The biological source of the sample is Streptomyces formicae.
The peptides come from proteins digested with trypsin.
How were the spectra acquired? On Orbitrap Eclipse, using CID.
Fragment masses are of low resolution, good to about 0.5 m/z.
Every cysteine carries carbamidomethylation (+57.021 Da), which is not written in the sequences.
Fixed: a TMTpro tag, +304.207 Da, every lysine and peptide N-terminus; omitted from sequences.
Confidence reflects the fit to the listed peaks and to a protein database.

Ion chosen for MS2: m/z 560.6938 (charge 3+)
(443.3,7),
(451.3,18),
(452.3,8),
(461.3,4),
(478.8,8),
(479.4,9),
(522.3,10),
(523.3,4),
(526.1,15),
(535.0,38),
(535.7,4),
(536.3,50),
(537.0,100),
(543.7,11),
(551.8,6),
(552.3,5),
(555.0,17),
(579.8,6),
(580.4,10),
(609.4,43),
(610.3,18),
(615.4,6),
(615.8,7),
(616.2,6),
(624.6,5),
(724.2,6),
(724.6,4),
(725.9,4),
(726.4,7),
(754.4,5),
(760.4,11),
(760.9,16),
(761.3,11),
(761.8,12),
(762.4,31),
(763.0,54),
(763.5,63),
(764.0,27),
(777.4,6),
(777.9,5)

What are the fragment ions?
451.3 → y1 +K
522.3 → y2 +A
609.4 → y3 +S
724.6 → y4 +D
461.3 → b1 +R
443.3 → b5^2
478.8 → b6^2 +A
536.3 → b7^2 +D
579.8 → b8^2 +S
615.4 → b9^2 +A
555.0 → precursor-H2O^3
523.3 → y2 iso1

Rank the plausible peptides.
RVVLLADSAK
P(correct): 99%

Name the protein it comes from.
Lactose phosphotransferase system repressor (KY5_3406c, A0A291QAE9), residues 202 to 211; the same sequence is also encoded elsewhere (other genes: 1).